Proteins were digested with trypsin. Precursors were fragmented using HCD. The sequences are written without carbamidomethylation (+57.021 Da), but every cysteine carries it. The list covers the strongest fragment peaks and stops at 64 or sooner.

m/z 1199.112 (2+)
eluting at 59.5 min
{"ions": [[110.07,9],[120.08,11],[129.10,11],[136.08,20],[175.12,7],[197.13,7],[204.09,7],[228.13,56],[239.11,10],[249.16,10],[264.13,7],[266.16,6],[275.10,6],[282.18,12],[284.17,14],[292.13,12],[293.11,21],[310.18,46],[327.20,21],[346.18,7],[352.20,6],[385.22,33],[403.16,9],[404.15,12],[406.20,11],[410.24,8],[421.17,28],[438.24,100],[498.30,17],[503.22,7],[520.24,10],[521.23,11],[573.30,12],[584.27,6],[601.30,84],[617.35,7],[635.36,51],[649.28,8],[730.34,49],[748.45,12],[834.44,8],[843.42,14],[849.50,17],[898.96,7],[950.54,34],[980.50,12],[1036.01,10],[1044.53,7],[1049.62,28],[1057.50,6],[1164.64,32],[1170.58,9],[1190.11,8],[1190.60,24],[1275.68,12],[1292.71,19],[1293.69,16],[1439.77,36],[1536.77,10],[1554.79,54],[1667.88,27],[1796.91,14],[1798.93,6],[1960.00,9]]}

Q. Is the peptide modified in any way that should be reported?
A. Yes. On the peptide: cyclisation to pyroglutamate on the N-terminus.

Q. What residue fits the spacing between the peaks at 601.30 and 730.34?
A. Observed 129.04, residue mass 129.04, matched to glutamate (E).

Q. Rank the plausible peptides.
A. (pyro)-QVVQYEIDFQDVTTLHITHK
ID confidence: very strong

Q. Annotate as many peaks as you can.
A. 284.17 [y2 +HK] | 385.22 [y3 +T] | 498.30 [y4 +I] | 635.36 [y5 +H] | 748.45 [y6 +L] | 849.50 [y7 +T] | 950.54 [y8 +T] | 1049.62 [y9 +V] | 1164.64 [y10 +D] | 1292.71 [y11 +Q] | 1439.77 [y12 +F] | 1554.79 [y13 +D] | 1667.88 [y14 +I] | 834.44 [y14++] | 1796.91 [y15 +E] | 898.96 [y15++] | 1960.00 [y16 +Y] | 980.50 [y16++] | 1044.53 [y17++ +Q] | 310.18 [b3 +(pyro)-QVV] | 438.24 [b4 +Q] | 601.30 [b5 +Y] | 730.34 [b6 +E] | 843.42 [b7 +I] | 129.10 [y1-H2O] | 266.16 [y2-H2O] | 617.35 [y5-H2O] | 1275.68 [y11-NH3] | 1536.77 [y13-H2O] | 1036.01 [y17-NH3++] | 584.27 [b5-NH3] | 282.18 [a3] | 410.24 [a4] | 573.30 [a5] | 1190.11 [prec-H2O++] | 1190.60 [prec-NH3++] | 228.13 [internal VQ] | 239.11 [internal TH] | 264.13 [internal QY-CO] | 275.10 [internal YE-H2O] | 292.13 [internal QY] | 293.11 [internal YE] | 327.20 [internal VVQ] | 352.20 [internal TLH] | 403.16 [internal QYE-H2O] | 406.20 [internal YEI] | 421.17 [internal QYE] | 520.24 [internal VQYE] | 521.23 [internal YEID] | 110.07 [immonium H] | 120.08 [immonium F] | 136.08 [immonium Y]

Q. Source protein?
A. Protein FAM187B (FAM187B, Q17R55), residues 102 to 121.

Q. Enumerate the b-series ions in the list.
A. b3, b4, b5, b6 and b7.